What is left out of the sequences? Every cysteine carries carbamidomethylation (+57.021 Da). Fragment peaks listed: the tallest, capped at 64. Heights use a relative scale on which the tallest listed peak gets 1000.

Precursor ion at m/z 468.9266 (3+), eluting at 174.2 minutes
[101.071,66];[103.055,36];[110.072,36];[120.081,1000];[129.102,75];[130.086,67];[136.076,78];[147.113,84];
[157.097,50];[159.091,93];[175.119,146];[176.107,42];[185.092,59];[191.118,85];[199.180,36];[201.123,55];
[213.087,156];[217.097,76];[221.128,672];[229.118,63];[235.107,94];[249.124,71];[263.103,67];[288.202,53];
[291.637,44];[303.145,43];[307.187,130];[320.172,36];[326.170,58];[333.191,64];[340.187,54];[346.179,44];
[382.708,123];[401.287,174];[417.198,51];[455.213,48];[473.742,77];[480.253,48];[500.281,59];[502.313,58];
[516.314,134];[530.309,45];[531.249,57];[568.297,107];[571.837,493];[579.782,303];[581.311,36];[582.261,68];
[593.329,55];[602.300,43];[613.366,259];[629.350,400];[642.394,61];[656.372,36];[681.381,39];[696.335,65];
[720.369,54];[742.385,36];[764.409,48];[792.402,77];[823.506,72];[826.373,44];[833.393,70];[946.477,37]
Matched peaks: 175.119 y1; 288.202 y2; 401.287 y3; 516.314 y4; 613.366 y5; 307.187 y5++; 823.506 y7; 571.837 y9++; 629.350 y10++; 263.103 b2; 582.261 b4; 291.637 b4++; 792.402 b6; 235.107 a2; 764.409 a6; 185.092 int. PD-CO; 201.123 int. DL-CO; 213.087 int. PD; 229.118 int. DL; 320.172 int. YR; 326.170 int. LPD; 530.309 int. YRPL; 120.081 immonium F; 136.076 immonium Y
Shortlist:
#1 FDYRPLPDLLR, probability 0.99
Modifications: none; Elemental formula: C66H101N17O17; Error: +1.3 ppm; Intensity explained: 54%; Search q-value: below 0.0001; Order taken from the database: Y3-R4, P5-L6

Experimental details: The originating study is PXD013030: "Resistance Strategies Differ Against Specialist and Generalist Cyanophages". Experimental condition: organism: Synechococcus; treatment: uninfected. Digestion protease: trypsin. MS/MS on Q Exactive, fragmentation by HCD.